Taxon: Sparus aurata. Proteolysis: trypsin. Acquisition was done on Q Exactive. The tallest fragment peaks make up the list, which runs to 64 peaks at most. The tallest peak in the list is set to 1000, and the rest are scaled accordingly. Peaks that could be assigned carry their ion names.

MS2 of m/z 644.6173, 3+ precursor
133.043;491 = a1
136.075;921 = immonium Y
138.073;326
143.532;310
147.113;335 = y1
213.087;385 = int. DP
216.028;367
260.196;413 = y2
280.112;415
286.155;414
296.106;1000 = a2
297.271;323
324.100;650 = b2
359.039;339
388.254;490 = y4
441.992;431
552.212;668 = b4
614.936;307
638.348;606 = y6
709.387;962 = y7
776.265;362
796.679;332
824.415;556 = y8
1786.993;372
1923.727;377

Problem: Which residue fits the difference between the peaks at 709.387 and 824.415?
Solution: They sit 115.028 apart, and that matches aspartate (D) (residue mass 115.027).

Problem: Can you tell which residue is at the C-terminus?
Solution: Lysine [K].

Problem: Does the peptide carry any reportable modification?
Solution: Modified: yes (carbamidomethylation on C1).

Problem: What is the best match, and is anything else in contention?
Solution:
1. C[+57.0215]YLDPDTENDASYGALK, very strong, 99%

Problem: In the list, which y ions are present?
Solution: y1, y2, y4, y6, y7 and y8.

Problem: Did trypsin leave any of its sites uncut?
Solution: Zero.

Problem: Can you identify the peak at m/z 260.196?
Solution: Peak at m/z 260.196, assigned y2: the last 2 residues (LK), charge 1+.

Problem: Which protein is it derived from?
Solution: Desmoplakin b (LOC115591463, A0A671W225), residues 2630 to 2646.